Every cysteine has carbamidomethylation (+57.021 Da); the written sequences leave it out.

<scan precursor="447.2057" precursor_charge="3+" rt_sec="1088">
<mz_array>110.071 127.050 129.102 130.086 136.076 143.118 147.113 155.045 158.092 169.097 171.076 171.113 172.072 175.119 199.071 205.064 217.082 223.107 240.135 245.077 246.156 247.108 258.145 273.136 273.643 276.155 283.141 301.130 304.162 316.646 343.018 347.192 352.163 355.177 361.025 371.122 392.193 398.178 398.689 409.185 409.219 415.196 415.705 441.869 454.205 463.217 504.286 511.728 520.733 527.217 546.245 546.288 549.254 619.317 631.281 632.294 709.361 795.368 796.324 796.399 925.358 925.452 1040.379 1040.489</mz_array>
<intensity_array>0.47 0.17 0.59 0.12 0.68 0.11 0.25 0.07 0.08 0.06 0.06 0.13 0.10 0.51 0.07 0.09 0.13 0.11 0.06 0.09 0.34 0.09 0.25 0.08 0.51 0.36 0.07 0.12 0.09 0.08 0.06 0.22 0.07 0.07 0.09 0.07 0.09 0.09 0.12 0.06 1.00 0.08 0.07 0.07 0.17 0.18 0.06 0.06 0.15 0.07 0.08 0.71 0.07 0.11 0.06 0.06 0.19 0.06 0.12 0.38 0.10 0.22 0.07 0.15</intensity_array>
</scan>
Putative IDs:
1. KGNN(deam)ESYHYAR: highly likely
2. KGN(deam)NESYHYAR: less likely
The doubt is over which residue is modified.
Calculated mass: 1338.5953 Da | Error: -0.0 ppm | Explained intensity: 54% | Bonds covered: 8 of 10 | Neutral mass: 1338.595 Da | Order not fixed by the main ion series: K1-N3
Assignments for the first candidate: y(3) at 409.219 | y(4) at 546.288 | imm(Y) at 136.076 | y(1) at 175.119 | y(4)++ at 273.643 | imm(H) at 110.071 | y(2) at 246.156 | y(7)++ at 463.217 | y(7)-H2O++ at 454.205 | y(8)++ at 520.733 | internal ES at 217.082 | y(6)++ at 398.689 | internal YH at 301.130 | internal GN at 172.072 | internal N(deam)E at 245.077 | y(3)-NH3 at 392.193 | internal YH-CO at 273.136 | y(1)-NH3 at 158.092 | b(4) at 415.196 | internal ES-H2O at 199.071 | b(5)-NH3 at 527.217 | b(3)-NH3 at 283.141 | y(5)++ at 355.177 | b(2)-NH3 at 169.097 | y(8)-H2O++ at 511.728

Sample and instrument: The analysed material came from Homo sapiens. The sample: clinical group: histologically normal; time: adult; material: adrenal gland; extract: SDS-PAGE gel protein fractionation; method: gel fractionation, LTQ Orbitrap Elite; fraction: 11. The peptides result from digestion with trypsin. Fragmentation technique: HCD.